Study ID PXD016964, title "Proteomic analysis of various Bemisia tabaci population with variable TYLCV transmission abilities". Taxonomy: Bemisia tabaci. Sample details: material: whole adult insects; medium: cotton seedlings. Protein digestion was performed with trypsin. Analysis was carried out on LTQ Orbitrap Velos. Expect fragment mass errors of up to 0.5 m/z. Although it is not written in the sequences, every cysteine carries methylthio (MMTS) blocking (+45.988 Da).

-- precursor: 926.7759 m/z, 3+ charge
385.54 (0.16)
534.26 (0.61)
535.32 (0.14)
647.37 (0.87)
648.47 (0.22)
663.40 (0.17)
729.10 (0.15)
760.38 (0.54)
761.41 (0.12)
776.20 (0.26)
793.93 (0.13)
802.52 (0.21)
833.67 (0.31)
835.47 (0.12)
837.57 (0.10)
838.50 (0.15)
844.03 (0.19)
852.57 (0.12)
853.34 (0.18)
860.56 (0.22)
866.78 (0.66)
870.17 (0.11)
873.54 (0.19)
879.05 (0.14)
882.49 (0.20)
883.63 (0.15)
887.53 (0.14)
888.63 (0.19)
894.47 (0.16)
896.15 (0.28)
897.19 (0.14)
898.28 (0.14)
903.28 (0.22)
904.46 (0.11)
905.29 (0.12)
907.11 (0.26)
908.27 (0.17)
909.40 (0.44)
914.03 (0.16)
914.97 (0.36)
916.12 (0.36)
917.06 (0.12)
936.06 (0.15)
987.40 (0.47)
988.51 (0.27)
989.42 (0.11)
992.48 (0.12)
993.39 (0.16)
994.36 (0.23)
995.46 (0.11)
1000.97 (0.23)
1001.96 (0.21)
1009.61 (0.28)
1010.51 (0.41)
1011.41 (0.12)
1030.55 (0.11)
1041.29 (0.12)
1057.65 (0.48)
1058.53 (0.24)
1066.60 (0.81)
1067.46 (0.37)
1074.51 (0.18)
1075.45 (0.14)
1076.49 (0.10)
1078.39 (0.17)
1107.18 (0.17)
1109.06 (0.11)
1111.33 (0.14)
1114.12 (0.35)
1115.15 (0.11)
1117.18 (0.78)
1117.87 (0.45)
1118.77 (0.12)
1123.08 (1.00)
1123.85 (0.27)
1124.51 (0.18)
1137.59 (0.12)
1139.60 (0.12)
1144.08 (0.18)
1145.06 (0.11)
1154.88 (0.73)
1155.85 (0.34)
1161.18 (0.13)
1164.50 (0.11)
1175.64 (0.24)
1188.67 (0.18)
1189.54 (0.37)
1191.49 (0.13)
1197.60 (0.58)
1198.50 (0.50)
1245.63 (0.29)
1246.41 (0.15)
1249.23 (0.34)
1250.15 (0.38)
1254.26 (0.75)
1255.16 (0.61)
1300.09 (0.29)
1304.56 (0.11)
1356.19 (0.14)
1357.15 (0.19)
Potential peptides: {"ACGNMFHLLQGNAAETSGGLLICLPR": "fairly high"}
Modified residues: only the fixed ones | Theoretical neutral mass: 2777.2944 Da | Error: +4.1 ppm | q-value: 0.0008 | Protein: Selenide, water dikinase (BEMITA_LOCUS7191, A0A9P0AD62) | Order taken from the database: A1-E15, G18-L20, P25-R26
Identified fragments: 534.26: y_4, 647.37: y_5, 760.38: y_6, 987.40: y_9, 1074.51: y_10, 1175.64: y_11, 802.52: b_15²⁺, 1066.60: b_21²⁺, 1123.08: b_22²⁺, 1197.60: b_23²⁺, 1254.26: b_24²⁺, 873.54: y_7 or y_17²⁺, 903.28: b_8-NH3 or y_25³⁺, 1304.56: y_12 or a_12, 535.32: y_4 13C, 648.47: y_5 13C, 761.41: y_6 13C, 988.51: y_9 13C, 1075.45: y_10 13C